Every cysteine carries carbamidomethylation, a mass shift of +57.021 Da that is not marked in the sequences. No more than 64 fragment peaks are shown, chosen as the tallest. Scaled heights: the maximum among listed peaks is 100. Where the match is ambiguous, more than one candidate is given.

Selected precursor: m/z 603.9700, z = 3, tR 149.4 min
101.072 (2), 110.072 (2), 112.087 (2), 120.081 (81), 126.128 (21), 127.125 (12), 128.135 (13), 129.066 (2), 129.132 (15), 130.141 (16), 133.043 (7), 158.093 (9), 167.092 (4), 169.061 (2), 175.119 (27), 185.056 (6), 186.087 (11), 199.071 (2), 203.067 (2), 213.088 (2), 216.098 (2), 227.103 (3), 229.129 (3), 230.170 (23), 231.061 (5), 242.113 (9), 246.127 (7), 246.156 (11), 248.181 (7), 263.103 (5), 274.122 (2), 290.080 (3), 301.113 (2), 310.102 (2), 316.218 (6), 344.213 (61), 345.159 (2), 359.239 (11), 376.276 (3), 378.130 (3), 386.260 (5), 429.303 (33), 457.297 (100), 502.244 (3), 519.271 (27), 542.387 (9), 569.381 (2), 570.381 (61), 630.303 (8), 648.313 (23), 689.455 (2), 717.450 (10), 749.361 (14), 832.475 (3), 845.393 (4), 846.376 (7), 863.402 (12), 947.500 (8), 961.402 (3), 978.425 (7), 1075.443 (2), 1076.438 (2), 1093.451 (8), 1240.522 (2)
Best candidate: TKNLLFN[+0.9840]DNTECLAR (prob. 45%); alternatively TKNLLFNDNTECLAR at M+1 (prob. 45%)
Organism: Homo sapiens
Peak identities (top candidate): [(120.081, "Imm-F"), (519.271, "y4"), (175.119, "y1"), (648.313, "y5"), (749.361, "y6"), (863.402, "y7"), (246.156, "y2"), (359.239, "y3"), (158.093, "y1-NH3"), (1093.451, "y9"), (630.303, "y5-H2O"), (846.376, "y7-NH3"), (133.043, "Imm-C(cam)"), (978.425, "y8"), (845.393, "y7-H2O"), (502.244, "y4-NH3"), (229.129, "y2-NH3"), (961.402, "y8-NH3"), (378.130, "int(FN[+0.9840]D)"), (345.159, "int(CLA)"), (112.087, "Imm-R-NH3"), (1076.438, "y9-NH3"), (1075.443, "y9-H2O"), (1240.522, "y10")]

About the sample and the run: Taxonomy: Homo sapiens. Sample details: material: induced sputum supernatant. The spectra were recorded with HCD fragmentation.